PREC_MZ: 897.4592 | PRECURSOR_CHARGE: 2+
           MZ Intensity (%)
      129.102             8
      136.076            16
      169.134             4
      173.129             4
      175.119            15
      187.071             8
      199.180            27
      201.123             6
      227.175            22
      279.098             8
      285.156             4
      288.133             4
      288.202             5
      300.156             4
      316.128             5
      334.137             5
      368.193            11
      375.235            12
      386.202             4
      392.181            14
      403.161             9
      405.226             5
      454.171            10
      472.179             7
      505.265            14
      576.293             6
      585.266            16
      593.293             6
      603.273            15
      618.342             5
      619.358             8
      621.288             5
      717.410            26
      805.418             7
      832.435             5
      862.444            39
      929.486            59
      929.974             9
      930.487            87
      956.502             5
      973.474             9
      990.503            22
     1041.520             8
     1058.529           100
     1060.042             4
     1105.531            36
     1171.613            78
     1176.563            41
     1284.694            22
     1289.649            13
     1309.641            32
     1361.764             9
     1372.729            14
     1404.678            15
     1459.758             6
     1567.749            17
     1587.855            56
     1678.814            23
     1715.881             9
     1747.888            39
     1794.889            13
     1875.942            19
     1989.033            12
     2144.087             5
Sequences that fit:
- LIYDLADQGGEMLSLR | 0.99
Chemical formula: C78H128N20O26S | Calculated monoisotopic mass: 1792.9029 Da | Error: +0.5 ppm | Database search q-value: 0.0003 | Protein match: histidine--tRNA ligase (NEMVEDRAFT_v1g185216, A7S3F9) | Position in protein: 123-138
Peaks accounted for: 1176.563 is y11 | 862.444 is y8 | 1105.531 is y10 | 199.180 is a2 | 990.503 is y9 | 227.175 is b2 | 1567.749 is y14 | 136.076 is immonium Y | 1404.678 is y13 | 175.119 is y1 | 392.181 is internal-IYD | 505.265 is b4 | 1289.649 is y12 | 375.235 is y3 | 973.474 is y9-NH3 | 619.358 is y5 | 805.418 is y7 | 288.202 is y2 | 300.156 is internal-DLA

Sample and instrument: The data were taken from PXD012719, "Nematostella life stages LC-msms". The sample analysed here came from Nematostella vectensis. The protein sample was treated with trypsin for digestion. What were the spectra measured on? Q Exactive. Note that fragments of known charge are reported as if singly charged.